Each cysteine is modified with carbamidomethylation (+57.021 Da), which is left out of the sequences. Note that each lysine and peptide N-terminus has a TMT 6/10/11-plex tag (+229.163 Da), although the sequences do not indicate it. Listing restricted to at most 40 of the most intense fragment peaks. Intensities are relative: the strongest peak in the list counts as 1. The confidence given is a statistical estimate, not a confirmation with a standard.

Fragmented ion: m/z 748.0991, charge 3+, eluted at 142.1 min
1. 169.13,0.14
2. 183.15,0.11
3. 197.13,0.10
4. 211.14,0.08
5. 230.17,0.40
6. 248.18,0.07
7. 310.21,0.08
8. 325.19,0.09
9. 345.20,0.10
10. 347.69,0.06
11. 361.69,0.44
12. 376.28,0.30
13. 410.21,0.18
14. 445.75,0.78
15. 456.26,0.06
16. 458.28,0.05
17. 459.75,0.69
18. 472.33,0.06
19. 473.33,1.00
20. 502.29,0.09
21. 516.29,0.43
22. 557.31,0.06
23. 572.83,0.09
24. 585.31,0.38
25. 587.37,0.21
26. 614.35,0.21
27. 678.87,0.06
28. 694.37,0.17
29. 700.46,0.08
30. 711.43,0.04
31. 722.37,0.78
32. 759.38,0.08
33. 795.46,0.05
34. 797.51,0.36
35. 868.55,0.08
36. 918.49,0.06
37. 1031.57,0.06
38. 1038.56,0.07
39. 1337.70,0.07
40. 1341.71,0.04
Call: PEEHPVLLTEAPLNPK 99%
Modified residues: only the fixed ones
Elemental formula: C97[13C]8H170N22[15N]2O29
Monoisotopic mass: 2241.2775 Da
Precursor error: -0.9 ppm
Explained intensity: 81%
Cleavages seen: 13 of 15
Cleavage: one end was not made by the enzyme
Fragment matches: internal PV-28 (169.13) | internal PL-28 (183.15) | internal PV (197.13) | internal PL (211.14) | intact tag (230.17) | internal PVL (310.21) | internal PLN (325.19) | b4(2+) (361.69) | y1 (376.28) | b5(2+) (410.21) | b2 (456.26) | b6(2+) (459.75) | y2 (473.33) | b7(2+) (516.29) | a3 (557.31) | b8(2+) (572.83) | b3 (585.31) | y3 (587.37) | b9-18(2+) (614.35) | b10-18(2+) (678.87) | a4 (694.37) | y4 (700.46) | b4 (722.37) | y5 (797.51) | y6 (868.55) | b6 (918.49) | b7 (1031.57)

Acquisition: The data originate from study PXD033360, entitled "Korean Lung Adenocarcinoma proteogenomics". Sample: Homo sapiens. The sample: material: lung tissue; clinical group: never-smoker lung adenocarcinoma without EGFR or ALK alteration; extract: tryptic peptides, high-pH reversed-phase fraction, global proteome; fraction: 9. For digestion, trypsin was used. Acquired on Q Exactive with HCD.